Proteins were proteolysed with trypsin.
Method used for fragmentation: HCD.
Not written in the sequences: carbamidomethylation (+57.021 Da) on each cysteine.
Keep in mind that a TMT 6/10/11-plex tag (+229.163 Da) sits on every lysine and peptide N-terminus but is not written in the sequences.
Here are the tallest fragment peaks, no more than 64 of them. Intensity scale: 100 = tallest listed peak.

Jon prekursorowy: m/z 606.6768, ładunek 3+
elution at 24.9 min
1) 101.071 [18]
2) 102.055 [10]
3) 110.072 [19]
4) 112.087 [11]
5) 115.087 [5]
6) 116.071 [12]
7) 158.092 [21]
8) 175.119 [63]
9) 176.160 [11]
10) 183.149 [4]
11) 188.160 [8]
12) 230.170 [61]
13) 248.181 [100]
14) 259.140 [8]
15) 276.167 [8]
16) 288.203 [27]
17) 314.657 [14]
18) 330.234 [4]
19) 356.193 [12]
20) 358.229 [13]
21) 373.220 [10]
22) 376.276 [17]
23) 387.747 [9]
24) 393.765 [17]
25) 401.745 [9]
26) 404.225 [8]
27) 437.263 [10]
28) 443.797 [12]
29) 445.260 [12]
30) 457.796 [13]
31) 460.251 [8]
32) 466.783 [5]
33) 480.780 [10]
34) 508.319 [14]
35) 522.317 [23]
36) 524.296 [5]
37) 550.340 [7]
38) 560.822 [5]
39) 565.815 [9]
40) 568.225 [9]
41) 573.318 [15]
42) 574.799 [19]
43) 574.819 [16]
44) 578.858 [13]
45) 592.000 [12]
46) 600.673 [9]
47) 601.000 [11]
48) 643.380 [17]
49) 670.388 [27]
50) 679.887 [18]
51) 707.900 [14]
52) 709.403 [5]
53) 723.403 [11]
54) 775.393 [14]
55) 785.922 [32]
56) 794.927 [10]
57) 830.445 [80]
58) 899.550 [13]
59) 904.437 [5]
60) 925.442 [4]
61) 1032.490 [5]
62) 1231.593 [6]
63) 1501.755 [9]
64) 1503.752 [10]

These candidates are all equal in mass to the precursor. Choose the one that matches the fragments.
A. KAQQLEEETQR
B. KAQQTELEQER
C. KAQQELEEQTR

Result: C, KAQQELEEQTR. Count the b and y ions that match: 10 for A, 7 for B and 13 for C.

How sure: 0.99
Annotated peaks: y1 +R = 175.119 | y2 +T = 276.167 | y3 +Q = 404.225 | y6 +LEE = 775.393 | y7 +E = 904.437 | y8 +Q = 1032.490 | y10 +AQ = 1231.593 | b3 2+ +KAQ = 393.765 | b4 2+ +Q = 457.796 | b5 2+ +E = 522.317 | b6 2+ +L = 578.858 | b7 2+ +E = 643.380 | b8 2+ +E = 707.900 | y1-NH3 = 158.092 | y2-NH3 = 259.140 | parent-H2O 3+ = 600.673 | parent-NH3 3+ = 601.000 | imm(Q) = 101.071 | imm(E) = 102.055 | imm(R-NH3) = 112.087 | whole tag = 230.170